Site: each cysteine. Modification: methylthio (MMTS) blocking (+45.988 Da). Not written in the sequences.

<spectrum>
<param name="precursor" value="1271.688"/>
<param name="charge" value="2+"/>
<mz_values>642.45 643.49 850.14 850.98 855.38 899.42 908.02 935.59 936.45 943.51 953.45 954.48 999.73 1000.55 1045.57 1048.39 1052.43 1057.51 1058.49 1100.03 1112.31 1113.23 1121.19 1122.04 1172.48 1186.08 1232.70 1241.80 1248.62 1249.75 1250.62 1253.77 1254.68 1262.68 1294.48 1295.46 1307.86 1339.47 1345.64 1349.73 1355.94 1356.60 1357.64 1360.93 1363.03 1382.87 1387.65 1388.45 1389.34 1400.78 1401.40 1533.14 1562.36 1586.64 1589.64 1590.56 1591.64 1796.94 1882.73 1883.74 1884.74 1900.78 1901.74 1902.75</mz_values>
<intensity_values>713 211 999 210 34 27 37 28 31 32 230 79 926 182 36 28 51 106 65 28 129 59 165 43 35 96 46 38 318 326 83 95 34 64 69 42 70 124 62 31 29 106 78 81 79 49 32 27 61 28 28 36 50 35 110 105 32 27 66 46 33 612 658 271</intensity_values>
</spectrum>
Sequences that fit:
1. ATEQDIADFFRPVVPVDIQLLR 90%
PTMs: none; Molecular formula: C116H184N30O34; Calculated monoisotopic mass: 2541.3591 Da; Bonds covered: 9 of 21; Species: Bemisia tabaci; Observed mass: 2541.361 Da; Stretches of unproven order: A1-T2, I6-D8, F9-R11, P12-V13, P15-D17, I18-R22
Annotation: 642.45 -> y5; 643.49 -> y5 isotope; 850.14 -> y14 2+; 936.45 -> y8-NH3; 953.45 -> y8; 954.48 -> y8 isotope; 999.73 -> y17 2+; 1052.43 -> y9; 1057.51 -> y18 2+; 1121.19 -> y19 2+; 1186.08 -> y20 2+; 1248.62 -> y11; 1262.68 -> parent-H2O 2+; 1294.48 -> b11; 1295.46 -> b11 isotope; 1387.65 -> y12-NH3; 1388.45 -> y12-NH3 isotope; 1589.64 -> b14; 1590.56 -> b14 isotope; 1796.94 -> y15-NH3; 1882.73 -> b17-H2O; 1900.78 -> b17; 1901.74 -> b17 isotope

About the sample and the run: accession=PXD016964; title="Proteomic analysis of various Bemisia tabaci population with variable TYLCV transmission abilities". The biological source of the sample is Bemisia tabaci. Recorded for this sample: material: whole adult insects; medium: cotton seedlings. Cleavage enzyme: trypsin. Mass spectrometer: LTQ Orbitrap Velos. The fragment scans are low resolution (about ±0.5 m/z).